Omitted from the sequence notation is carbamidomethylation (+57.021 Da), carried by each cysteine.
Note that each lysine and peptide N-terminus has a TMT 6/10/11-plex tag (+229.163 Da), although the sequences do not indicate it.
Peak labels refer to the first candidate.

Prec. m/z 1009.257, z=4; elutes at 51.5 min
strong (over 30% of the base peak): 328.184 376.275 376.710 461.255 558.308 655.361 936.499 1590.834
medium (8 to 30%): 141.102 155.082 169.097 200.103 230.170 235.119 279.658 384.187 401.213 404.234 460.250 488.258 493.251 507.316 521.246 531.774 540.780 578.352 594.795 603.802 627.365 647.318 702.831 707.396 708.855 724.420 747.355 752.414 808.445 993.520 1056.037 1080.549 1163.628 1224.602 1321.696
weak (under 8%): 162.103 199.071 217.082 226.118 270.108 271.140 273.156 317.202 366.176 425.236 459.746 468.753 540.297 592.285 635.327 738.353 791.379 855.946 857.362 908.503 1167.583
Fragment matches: y1 = 376.28 | y2 = 507.32 | y3 = 578.35 | y4 = 707.40 | y5 = 808.45 | y6++ = 468.75 | y9 = 1163.63 | y11 = 1321.70 | y14 = 1590.83 | y19++ = 1056.04 | b1 = 317.20 | b2 = 404.23 | b3 = 461.26 | b4 = 558.31 | b5 = 655.36 | b6 = 752.41 | b8 = 936.50 | b9 = 993.52 | b10 = 1080.55 | b11 = 1167.58 | b12 = 1224.60 | y6-H2O++ = 459.75 | b4-H2O = 540.30 | a5 = 627.37 | a6 = 724.42 | a8 = 908.50 | internal-AP-CO = 141.10 | internal-GP = 155.08 | internal-AP = 169.10 | internal-SE-H2O = 199.07 | internal-AAG = 200.10 | internal-SE = 217.08 | internal-HP = 235.12 | internal-AAAG = 271.14 | internal-PASQ = 384.19 | internal-PASQH = 521.25 | cleaved tag = 230.17
Ranked matches: {"SSGPPPPSGSSGSEAAAGAAAPASQHPATGTGAVQTEAMK": "99%"}
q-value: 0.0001 | Measured neutral mass: 4032.999 Da

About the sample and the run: Origin (species): Mus musculus. Recorded for this sample: material: liver. Enzymatic digestion was performed using trypsin. Spectrometer: Q Exactive HF.